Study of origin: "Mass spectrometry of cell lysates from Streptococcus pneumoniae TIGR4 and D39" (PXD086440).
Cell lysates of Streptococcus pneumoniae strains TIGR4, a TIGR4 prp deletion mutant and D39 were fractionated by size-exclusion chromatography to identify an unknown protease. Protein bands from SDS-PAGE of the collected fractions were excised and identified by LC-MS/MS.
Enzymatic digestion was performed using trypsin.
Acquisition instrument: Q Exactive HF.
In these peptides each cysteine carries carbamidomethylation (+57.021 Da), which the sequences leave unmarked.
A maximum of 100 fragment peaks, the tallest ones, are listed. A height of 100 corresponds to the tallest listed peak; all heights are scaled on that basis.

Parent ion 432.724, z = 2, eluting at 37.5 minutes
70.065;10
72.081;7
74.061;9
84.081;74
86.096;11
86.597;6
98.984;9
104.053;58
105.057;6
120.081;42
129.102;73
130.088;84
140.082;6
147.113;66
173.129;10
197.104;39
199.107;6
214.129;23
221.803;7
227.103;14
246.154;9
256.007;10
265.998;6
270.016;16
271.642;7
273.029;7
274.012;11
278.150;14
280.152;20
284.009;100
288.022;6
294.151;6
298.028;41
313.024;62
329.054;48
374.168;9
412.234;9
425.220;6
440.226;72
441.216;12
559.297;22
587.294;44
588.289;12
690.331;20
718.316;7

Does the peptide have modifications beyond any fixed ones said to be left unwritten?
No modification to report.

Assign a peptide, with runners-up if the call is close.
GRPEFMK
Posterior probability: 90%

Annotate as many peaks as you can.
y1: 147.113
y2: 278.150
y3: 425.220
b2: 214.129
b4: 440.226
b5: 587.294
b5²⁺: 294.151
y1-H2O: 129.102
y1-NH3: 130.088
b2-NH3: 197.104
a5: 559.297
int PE-CO: 199.107
int PE: 227.103
int PEF: 374.168
imm. P: 70.065
imm. K-NH3: 84.081
imm. M: 104.053
imm. F: 120.081
imm. M iso1: 105.057

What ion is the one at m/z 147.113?
m/z 147.113 is identified as y1, representing the last residue (K), charge 1+.

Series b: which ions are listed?
b2, b4 and b5.

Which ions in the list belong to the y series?
y1, y2 and y3.